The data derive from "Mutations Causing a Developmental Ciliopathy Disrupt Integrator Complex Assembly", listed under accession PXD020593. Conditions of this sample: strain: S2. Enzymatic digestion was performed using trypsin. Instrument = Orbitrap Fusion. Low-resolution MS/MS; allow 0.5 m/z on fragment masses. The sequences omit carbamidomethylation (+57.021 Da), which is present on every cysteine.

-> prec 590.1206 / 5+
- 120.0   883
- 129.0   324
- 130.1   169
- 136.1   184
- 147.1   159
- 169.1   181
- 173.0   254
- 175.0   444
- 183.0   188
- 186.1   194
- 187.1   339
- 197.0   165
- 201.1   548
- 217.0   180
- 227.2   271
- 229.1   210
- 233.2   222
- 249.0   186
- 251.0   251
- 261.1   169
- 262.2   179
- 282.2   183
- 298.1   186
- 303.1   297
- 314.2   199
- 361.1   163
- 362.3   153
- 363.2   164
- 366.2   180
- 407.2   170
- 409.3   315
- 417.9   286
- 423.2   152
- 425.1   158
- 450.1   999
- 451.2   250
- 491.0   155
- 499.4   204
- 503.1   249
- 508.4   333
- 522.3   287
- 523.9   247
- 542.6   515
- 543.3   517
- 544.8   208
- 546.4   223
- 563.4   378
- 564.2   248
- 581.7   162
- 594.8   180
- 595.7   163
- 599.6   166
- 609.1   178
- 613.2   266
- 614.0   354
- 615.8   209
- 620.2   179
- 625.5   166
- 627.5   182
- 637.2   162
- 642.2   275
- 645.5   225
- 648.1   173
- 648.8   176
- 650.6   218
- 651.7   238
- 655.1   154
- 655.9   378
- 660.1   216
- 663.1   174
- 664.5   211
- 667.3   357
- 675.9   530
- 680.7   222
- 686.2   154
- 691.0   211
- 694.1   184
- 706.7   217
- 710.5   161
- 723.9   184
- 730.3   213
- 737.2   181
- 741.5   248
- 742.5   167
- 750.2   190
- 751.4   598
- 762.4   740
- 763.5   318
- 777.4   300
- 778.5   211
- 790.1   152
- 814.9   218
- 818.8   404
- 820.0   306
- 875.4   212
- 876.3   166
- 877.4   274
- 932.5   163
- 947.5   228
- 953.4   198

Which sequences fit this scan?
DLHQACIDHFTGQLLLHAVTLIFKR, probability 99%

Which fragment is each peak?
450.1 [y3]; 120.0 [imm(F)]; 762.4 [b13++]; 201.1 [a2]; 175.0 [y1]; 818.8 [b14++]; 655.9 [y11++]; 563.4 [y4]; 667.3 [b17+++]; 777.4 [y6]; 303.1 [y2]; 451.2 [y3 iso1]; 947.5 [y8]; 875.4 [b15++]; 229.1 [b2]; 953.4 [b8]; 363.2 [b6++]

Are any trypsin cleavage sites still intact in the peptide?
The peptide has 1, after K24.

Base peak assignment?
Ion: y3. m/z: 450.1. Corresponds to the last 3 residues (FKR), charge 1+.